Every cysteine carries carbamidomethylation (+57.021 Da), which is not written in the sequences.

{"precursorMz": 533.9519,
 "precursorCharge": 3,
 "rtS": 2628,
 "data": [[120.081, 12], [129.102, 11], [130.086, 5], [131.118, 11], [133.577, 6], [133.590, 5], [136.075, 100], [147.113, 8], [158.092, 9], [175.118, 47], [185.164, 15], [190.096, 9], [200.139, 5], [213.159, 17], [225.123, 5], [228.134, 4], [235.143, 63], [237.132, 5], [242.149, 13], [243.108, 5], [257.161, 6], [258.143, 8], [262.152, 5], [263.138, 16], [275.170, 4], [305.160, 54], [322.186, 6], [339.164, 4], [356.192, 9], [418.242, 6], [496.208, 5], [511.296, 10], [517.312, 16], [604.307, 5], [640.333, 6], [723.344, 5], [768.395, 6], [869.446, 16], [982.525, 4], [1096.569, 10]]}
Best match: YVLQNLTQEHVQK
Chance of being right: 0.99
Other candidates: none found
Elemental formula: C71H114N20O22
Calculated mass: 1598.8417 Da
Precursor mass error: -4.9 ppm
Intensity explained: 63%
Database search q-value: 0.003
Species: Mus musculus
Observed mass: 1598.834 Da
Termini: one end was not made by the enzyme
Order not fixed by the main ion series: Y1-V2, L3-Q4, H10-V11
Fragment annotation: y1-H2O (129.102); y1-NH3 (130.086); immonium Y (136.075); y1 (147.113); int(VL-CO) (185.164); int(NL-CO) (200.139); int(VL) (213.159); int(NL) (228.134); a2 (235.143); int(HV) (237.132); int(LQ) (242.149); int(QN) (243.108); y2-H2O (257.161); y2-NH3 (258.143); b2 (263.138); y2 (275.170); int(LQN) (356.192); y4 (511.296); y10-NH3 2+ (604.307); y5 (640.333); y6 (768.395); y7 (869.446); y8 (982.525); y9 (1096.569)

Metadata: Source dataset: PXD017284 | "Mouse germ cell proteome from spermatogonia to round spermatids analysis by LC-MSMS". Taxonomy: Mus musculus. Recorded for this sample: material: male germ cells; fraction: fraction 5. enzyme=trypsin. Instrument = Q Exactive HF; fragmentation = HCD.